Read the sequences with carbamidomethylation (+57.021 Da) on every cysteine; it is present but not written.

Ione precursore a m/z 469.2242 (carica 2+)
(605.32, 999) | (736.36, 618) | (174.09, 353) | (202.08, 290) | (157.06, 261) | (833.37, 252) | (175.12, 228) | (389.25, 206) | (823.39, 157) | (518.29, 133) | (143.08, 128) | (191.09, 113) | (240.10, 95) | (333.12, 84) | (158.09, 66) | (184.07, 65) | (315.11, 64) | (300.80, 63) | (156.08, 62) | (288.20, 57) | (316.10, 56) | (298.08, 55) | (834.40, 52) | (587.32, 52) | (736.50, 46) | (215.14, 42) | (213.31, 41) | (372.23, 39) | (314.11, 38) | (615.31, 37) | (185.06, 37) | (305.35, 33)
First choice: NSMSETLR
Confidence: 99%
Molecular formula: C36H64N12O15S
Monoisotopic mass: 936.4335 Da
Share of listed intensity explained: 74%
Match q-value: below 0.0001
Source protein: Lectin, mannose-binding, 1, isoform CRA_a (Lman1, A6IXS2)
Identified fragments:
| m/z | ion |
|---|---|
| 158.09 | y(1)-NH3 |
| 174.09 | a(2) |
| 175.12 | y(1) |
| 184.07 | b(2)-H2O |
| 185.06 | b(2)-NH3 |
| 202.08 | b(2) |
| 215.14 | int. TL |
| 288.20 | y(2) |
| 315.11 | b(3)-H2O |
| 316.10 | b(3)-NH3 |
| 333.12 | b(3) |
| 372.23 | y(3)-NH3 |
| 389.25 | y(3) |
| 518.29 | y(4) |
| 587.32 | y(5)-H2O |
| 605.32 | y(5) |
| 736.36 | y(6) |
| 823.39 | y(7) |

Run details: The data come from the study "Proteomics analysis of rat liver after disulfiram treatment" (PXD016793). Organism of origin: Rattus norvegicus. The sample: strain: Sprague-Dawley; material: liver; treatment: disulfiram; dose: 100 mg/kg body weight; medium: standard diet; time: 12 weeks. Peptides were generated by digestion with trypsin. Acquisition: HCD on Q Exactive.